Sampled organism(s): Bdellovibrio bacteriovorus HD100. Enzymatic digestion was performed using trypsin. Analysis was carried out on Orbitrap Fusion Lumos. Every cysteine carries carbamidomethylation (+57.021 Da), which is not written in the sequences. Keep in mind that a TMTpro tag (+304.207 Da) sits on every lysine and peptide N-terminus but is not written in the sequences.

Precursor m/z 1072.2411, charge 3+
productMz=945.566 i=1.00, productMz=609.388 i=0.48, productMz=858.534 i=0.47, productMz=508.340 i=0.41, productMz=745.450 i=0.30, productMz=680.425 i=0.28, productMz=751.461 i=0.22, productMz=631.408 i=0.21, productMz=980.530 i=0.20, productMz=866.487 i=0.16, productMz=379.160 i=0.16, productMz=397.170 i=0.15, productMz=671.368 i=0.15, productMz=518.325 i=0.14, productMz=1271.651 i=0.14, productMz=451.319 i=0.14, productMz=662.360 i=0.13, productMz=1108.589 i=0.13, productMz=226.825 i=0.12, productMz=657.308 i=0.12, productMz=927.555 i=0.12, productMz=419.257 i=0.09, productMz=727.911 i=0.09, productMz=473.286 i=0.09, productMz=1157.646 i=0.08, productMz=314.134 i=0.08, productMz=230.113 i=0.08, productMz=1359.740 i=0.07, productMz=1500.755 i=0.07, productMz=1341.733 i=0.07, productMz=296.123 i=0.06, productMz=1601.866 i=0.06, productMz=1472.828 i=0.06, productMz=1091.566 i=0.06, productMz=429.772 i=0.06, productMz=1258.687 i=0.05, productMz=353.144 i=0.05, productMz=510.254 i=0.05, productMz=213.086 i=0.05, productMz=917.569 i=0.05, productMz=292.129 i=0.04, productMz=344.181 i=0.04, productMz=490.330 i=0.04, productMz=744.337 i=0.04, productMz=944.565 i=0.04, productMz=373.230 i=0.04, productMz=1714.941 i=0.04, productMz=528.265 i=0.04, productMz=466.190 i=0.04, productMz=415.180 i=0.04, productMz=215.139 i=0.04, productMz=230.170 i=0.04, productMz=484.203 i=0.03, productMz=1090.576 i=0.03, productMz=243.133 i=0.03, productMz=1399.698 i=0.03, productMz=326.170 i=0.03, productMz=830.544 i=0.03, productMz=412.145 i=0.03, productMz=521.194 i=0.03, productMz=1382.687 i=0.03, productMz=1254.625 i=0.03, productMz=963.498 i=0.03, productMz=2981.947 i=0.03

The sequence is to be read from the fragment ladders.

The precursor has m/z 1072.2411 and charge 3+, which gives a neutral mass of 3213.701 Da.

Start at 19.018 (water plus a proton) and follow the y series from the C-terminus:
y1 451.319: +432.301 = K(+304.21)
y2 508.340: +57.021 = G
y3 609.388: +101.048 = T
y4 680.425: +71.037 = A
y5 751.461: +71.036 = A
y6 866.487: +115.026 = D
y7 980.530: +114.043 = N
y8 1108.589: +128.059 = Q
y9 1271.651: +163.062 = Y
y10 1399.698: +128.047 = Q
y11 1500.755: +101.057 = T
Subtract the last y ion from the whole peptide (MH+): 1713.95 = a gap of unknown composition

b-ion series, N-terminus onward, starting at 1.007 (a proton):
b1 419.257: +418.250 = N with the terminal +304.21
b2 518.325: +99.068 = V
b3 631.408: +113.083 = L/I
b4 745.450: +114.042 = N
b5 858.534: +113.084 = L/I
b6 945.566: +87.032 = S
b8 1157.646: +212.080 = a gap (could be D + P, in either order)
b9 1258.687: +101.041 = T
b10 1359.740: +101.053 = T
b11 1472.828: +113.088 = L/I
b12 1601.866: +129.038 = E
b13 1714.941: +113.075 = L/I

Partial sequence: NVLNLS[212.080 Da]TTLELTQYQNDAATGK. I and L are not distinguished.

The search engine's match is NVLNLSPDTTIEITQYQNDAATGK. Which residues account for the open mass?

PD accounts for the 212.080 gap (calc. 212.080).
Peptide mass: 3213.701 Da (calculated).

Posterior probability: 0.99
Assignments: int. PD = 213.086; int. TI = 215.139; int. TQ = 230.113; int. IE = 243.133; int. QY = 292.129; int. PDT-H2O = 296.123; int. PDT = 314.134; int. TIE-H2O = 326.170; int. TIE = 344.181; int. PDTT = 415.180; b1 = 419.257; y1 = 451.319; a2 = 490.330; y2 = 508.340; b2 = 518.325; int. YQND = 521.194; int. PDTTI = 528.265; y3 = 609.388; b3 = 631.408; int. PDTTIE = 657.308; y4 = 680.425; b4 = 745.450; y5 = 751.461; a5 = 830.544; b5 = 858.534; y6 = 866.487; a6 = 917.569; b6-H2O = 927.555; b6 = 945.566; y7-NH3 = 963.498; y7 = 980.530; y8-H2O = 1090.576; y8-NH3 = 1091.566; y8 = 1108.589; b8 = 1157.646; y9-NH3 = 1254.625; b9 = 1258.687; y9 = 1271.651; b10-H2O = 1341.733; b10 = 1359.740; y10-NH3 = 1382.687; y10 = 1399.698; b11 = 1472.828; y11 = 1500.755; b12 = 1601.866; b13 = 1714.941